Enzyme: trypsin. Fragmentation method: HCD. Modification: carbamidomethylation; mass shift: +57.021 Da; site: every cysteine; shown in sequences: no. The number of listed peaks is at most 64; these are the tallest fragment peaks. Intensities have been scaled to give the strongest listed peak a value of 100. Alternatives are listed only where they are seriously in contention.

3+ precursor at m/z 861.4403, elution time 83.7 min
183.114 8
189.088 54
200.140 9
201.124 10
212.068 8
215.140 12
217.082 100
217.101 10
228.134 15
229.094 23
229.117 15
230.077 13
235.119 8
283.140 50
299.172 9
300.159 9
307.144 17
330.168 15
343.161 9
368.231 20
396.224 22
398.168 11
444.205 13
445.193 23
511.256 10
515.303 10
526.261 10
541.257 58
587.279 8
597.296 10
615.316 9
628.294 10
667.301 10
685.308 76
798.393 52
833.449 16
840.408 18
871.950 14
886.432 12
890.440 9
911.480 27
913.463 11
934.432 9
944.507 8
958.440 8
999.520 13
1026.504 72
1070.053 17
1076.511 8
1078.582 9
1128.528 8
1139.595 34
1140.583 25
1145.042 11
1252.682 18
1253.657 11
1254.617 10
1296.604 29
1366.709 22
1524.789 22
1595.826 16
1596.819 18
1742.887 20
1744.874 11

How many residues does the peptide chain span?
It has 24 residues.

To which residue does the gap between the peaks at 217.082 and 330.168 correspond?
Gap: 113.086 | Match: leucine or isoleucine (L/I) | Residue mass: 113.084

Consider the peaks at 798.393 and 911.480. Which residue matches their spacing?
A gap of 113.087 fits leucine or isoleucine (L/I), residue mass 113.084.

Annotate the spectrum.
307.144	y2
444.205	y3
541.257	y4
628.294	y5
685.308	y6
343.161	y6^2+
798.393	y7
911.480	y8
1026.504	y9
1139.595	y10
1252.682	y11
1366.709	y12
1524.789	y14
1595.826	y15
1742.887	y16
871.950	y16^2+
217.082	b2
330.168	b3
445.193	b4
840.408	b8
667.301	y6-H2O
1128.528	b11-NH3
189.088	a2
200.140	int. NI-CO
201.124	int. LD-CO
228.134	int. NI
229.117	int. LD
235.119	int. PH
283.140	int. PAN
299.172	int. ANI
396.224	int. PANI
398.168	int. DPAN
1596.819	y15 M+1

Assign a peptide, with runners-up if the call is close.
{"SELDPANIFASANLIDIIGSPHCK": 0.99}